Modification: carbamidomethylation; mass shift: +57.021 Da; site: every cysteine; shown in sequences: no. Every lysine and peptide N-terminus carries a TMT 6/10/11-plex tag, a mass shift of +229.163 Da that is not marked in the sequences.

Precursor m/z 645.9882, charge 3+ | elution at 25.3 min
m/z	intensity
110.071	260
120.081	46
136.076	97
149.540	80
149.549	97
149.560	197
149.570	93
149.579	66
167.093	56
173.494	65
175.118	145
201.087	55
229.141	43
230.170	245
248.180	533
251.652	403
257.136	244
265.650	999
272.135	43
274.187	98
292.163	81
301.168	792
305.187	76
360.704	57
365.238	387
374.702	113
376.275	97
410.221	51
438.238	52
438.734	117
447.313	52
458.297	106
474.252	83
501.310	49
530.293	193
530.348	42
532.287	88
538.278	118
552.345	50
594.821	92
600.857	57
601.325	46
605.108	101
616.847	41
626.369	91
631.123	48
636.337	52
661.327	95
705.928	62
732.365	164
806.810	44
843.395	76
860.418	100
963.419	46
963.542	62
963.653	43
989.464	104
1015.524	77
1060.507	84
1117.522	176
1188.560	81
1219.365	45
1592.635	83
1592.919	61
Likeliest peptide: YHAFAGAEQAETAANR
Match confidence: confident, 99%
Other candidates: none
Modifications: only the fixed ones; Molecular formula: C81[13C]4H127N24[15N]O27; Calculated monoisotopic mass: 1934.9438 Da; Share of listed intensity explained: 56%; Precursor neutral mass: 1934.943 Da
Peaks accounted for:
y1: 175.118
y5: 532.287
y6: 661.327
y7: 732.365
y8: 860.418
y9: 989.464
y10: 1060.507
y11: 1117.522
y12: 1188.560
b2: 530.293
b2^2: 265.650
b3: 601.325
b3^2: 301.168
b4^2: 374.702
b5^2: 410.221
b6^2: 438.734
b7^2: 474.252
y2-NH3: 272.135
y8-NH3: 843.395
b3-H2O^2: 292.163
a1: 365.238
internal AE: 201.087
H immonium: 110.071
F immonium: 120.081
Y immonium: 136.076
cleaved tag: 230.170

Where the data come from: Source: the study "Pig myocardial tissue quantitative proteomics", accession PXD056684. Sampled organism(s): Sus scrofa domesticus. The sample: strain: Large White; material: myocardial tissue. Protease: trypsin. Spectra were acquired by HCD fragmentation; the instrument was Orbitrap Fusion.